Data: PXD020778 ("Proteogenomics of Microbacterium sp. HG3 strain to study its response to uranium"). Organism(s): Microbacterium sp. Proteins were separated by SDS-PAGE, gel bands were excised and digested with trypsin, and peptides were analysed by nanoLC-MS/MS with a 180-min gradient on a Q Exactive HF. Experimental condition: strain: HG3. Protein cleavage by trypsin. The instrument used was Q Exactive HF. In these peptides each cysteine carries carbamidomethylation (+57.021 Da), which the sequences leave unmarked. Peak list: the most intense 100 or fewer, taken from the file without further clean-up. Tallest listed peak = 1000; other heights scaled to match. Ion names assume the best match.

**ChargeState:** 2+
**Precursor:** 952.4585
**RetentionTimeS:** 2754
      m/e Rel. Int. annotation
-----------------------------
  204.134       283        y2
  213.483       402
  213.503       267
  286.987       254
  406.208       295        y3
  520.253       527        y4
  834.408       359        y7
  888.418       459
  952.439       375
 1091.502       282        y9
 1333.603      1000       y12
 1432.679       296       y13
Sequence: ATIGEVGNAEQSNINW[+15.9949]GK (confidence 40%)
Observed mass: 1902.902 Da